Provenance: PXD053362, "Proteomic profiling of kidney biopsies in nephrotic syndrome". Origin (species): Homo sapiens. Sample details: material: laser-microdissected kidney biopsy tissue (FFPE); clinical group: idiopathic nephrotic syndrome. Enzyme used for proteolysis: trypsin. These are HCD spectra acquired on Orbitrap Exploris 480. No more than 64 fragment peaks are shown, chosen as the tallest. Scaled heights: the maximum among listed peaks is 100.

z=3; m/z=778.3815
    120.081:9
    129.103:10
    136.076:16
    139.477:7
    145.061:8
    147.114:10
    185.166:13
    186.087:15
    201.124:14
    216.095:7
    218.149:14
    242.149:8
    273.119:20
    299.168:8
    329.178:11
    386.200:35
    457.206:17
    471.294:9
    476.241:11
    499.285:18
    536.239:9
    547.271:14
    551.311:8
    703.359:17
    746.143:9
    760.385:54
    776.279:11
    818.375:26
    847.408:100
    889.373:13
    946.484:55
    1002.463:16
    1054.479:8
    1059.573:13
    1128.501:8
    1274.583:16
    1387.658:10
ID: ISGQIGM(+15.99)DPSSGQLVSGGVAEEAK
Confidence: very likely, 95%
Also possible: none in contention
Elemental formula: C96H161N27O38S
Theoretical neutral mass: 2332.1217 Da
Precursor mass error: +0.4 ppm
Backbone bonds with an ion: 14 of 23
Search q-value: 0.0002
Cleavage: one end was not made by the enzyme
Ions assigned: 147.114: y1; 218.149: y2; 476.241: y4; 547.271: y5; 703.359: y7; 760.385: y8; 847.408: y9; 946.484: y10; 1059.573: y11; 201.124: b2; 386.200: b4; 499.285: b5; 818.375: b8; 1002.463: b10; 1274.583: b13; 1387.658: b14; 129.103: y1-H2O; 329.178: y3-H2O; 1128.501: b12-H2O; 471.294: a5; 145.061: internal-SG; 186.087: internal-GQ; 242.149: internal-QI; 273.119: internal-SGQ; 457.206: internal-PSSGQ